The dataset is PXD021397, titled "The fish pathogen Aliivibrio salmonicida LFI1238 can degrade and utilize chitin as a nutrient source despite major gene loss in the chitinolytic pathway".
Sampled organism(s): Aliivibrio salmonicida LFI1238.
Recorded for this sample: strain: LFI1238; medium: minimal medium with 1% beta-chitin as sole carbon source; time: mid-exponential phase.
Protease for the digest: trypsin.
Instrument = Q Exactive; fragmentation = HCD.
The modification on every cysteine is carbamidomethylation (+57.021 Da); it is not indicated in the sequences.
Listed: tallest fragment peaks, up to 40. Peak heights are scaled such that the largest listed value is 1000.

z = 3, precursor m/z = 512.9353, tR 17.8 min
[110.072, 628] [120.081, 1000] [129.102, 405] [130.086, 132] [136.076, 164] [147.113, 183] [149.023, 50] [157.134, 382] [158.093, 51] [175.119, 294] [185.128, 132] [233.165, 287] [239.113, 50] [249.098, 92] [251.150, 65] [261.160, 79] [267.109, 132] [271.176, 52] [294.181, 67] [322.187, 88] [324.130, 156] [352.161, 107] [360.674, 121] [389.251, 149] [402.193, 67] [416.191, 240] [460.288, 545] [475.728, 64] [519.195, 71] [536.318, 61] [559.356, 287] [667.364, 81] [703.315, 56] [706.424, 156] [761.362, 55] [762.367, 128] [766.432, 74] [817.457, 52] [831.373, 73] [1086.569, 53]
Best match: ALHEHDQFVATLR, very high, 99%
Modifications: none; Chemical formula: C68H105N21O20; Explained intensity: 69%; Cleavages seen: 9 of 12; Protein: Arginine deiminase (arcA, B6EMS7); Location: 47-59; Organism: Aliivibrio salmonicida; Observed mass: 1535.784 Da; Residues the ladder does not order: A1-L2, H5-D6, T11-L12
Peaks accounted for: imm H (110.072), imm F (120.081), a2 (157.134), y1-NH3 (158.093), y1 (175.119), b2 (185.128), internal-HE-CO (239.113), internal-HE-H2O (249.098), internal-LH (251.150), internal-HE (267.109), y2-NH3 (271.176), b3 (322.187), b6++ (352.161), y3 (389.251), b7++ (416.191), y4 (460.288), internal-HEHD (519.195), y5 (559.356), b6 (703.315), y6 (706.424), y7-NH3 (817.457), b7 (831.373), y9 (1086.569)